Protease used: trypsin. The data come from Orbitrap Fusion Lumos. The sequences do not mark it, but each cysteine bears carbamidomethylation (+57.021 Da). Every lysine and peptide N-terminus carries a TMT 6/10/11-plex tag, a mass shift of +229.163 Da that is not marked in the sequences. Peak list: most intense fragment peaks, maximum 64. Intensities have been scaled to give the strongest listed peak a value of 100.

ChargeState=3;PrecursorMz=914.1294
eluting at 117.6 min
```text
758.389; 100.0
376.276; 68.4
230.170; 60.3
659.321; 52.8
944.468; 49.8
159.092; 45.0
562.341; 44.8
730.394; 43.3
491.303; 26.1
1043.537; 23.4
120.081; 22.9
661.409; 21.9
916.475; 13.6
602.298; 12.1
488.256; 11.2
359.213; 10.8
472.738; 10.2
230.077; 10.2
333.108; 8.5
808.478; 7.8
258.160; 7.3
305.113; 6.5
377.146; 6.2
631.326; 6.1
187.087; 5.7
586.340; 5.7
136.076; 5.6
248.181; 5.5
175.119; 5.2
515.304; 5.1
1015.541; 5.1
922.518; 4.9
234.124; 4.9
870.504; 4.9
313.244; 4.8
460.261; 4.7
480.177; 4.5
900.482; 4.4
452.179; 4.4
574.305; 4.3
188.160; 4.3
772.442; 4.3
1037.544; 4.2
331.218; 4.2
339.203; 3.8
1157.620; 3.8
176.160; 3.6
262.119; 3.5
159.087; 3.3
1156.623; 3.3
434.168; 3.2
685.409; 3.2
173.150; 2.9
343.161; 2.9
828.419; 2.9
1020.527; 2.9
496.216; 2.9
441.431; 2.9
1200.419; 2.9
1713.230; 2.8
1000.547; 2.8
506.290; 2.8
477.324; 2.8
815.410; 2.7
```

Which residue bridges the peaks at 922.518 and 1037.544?
The gap is 115.026, which matches aspartate (D), residue mass 115.027.

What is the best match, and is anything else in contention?
  EENGVWVLNDGNFDNFVADK | 99%

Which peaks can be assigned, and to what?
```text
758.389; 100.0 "b5"
376.276; 68.4 "y1"
230.170; 60.3 "whole tag"
659.321; 52.8 "b4"
944.468; 49.8 "b6"
159.092; 45.0 "Imm-W"
562.341; 44.8 "y3"
730.394; 43.3 "a5"
491.303; 26.1 "y2"
1043.537; 23.4 "b7"
120.081; 22.9 "Imm-F"
661.409; 21.9 "y4"
916.475; 13.6 "a6"
602.298; 12.1 "b3"
488.256; 11.2 "b2"
359.213; 10.8 "b1"
472.738; 10.2 "?"
230.077; 10.2 "int ND"
333.108; 8.5 "?"
808.478; 7.8 "y5"
258.160; 7.3 "?"
305.113; 6.5 "?"
377.146; 6.2 "int NFD"
631.326; 6.1 "a4"
187.087; 5.7 "?"
586.340; 5.7 "?"
136.076; 5.6 "?"
248.181; 5.5 "?"
175.119; 5.2 "?"
515.304; 5.1 "?"
1015.541; 5.1 "a7"
922.518; 4.9 "y6"
234.124; 4.9 "int NF-CO"
870.504; 4.9 "?"
313.244; 4.8 "?"
460.261; 4.7 "a2"
480.177; 4.5 "?"
900.482; 4.4 "?"
452.179; 4.4 "?"
574.305; 4.3 "a3"
188.160; 4.3 "?"
772.442; 4.3 "?"
1037.544; 4.2 "y7"
331.218; 4.2 "a1"
339.203; 3.8 "?"
1157.620; 3.8 "b8 iso1"
176.160; 3.6 "?"
262.119; 3.5 "int NF"
159.087; 3.3 "?"
1156.623; 3.3 "b8"
434.168; 3.2 "int DGNF"
685.409; 3.2 "?"
173.150; 2.9 "?"
343.161; 2.9 "int LND"
828.419; 2.9 "?"
1020.527; 2.9 "y7-NH3"
496.216; 2.9 "?"
441.431; 2.9 "?"
1200.419; 2.9 "?"
1713.230; 2.8 "?"
1000.547; 2.8 "?"
506.290; 2.8 "?"
477.324; 2.8 "?"
815.410; 2.7 "?"
```

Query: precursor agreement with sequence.
Referenced to the computed m/z of 914.1255, the error is +4.3 ppm.

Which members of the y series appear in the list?
y1, y2, y3, y4, y5, y6 and y7.